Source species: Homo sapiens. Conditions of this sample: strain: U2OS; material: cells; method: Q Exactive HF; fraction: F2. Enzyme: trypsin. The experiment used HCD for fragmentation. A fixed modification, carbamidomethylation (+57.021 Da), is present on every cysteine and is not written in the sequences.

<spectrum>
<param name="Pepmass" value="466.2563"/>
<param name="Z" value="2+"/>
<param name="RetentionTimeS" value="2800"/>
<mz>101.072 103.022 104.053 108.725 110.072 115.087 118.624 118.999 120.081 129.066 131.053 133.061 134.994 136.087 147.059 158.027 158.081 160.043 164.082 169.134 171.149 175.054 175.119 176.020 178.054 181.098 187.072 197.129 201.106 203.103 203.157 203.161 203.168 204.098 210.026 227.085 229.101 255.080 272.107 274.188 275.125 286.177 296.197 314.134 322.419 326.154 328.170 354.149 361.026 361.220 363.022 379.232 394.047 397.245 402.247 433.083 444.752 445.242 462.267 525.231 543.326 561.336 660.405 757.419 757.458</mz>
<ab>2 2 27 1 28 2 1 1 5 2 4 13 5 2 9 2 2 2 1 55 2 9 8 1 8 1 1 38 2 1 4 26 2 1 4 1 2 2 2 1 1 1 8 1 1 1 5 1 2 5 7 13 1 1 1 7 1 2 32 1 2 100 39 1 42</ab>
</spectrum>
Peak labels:
- y1 +R, 175.119
- y2 +V, 274.188
- y3 +S, 361.220
- y4 +T, 462.267
- y5 +V, 561.336
- y6 +V, 660.405
- y7 +P, 757.458
- y7^2, 379.232
- b1 +[Carbamyl]-M, 175.054
- b2 +P, 272.107
- y4-NH3, 445.242
- y5-H2O, 543.326
- a1, 147.059
- PV-CO internal, 169.134
- PV internal, 197.129
- PVV internal, 296.197
- PVVT internal, 397.245
- immonium M, 104.053
Possible identities:
1. [Carbamyl]-MPVVTSVR - 0.99
Modified residues: carbamylation on the N-terminus
Molecular formula: C39H70N12O12S
Cleavages seen: 7 of 7
Protein match: Zinc finger and BTB domain-containing protein 5 (ZBTB5, O15062)
Protein positions: 542-549
Protein's organism: Homo sapiens
Residues the ladder does not order: none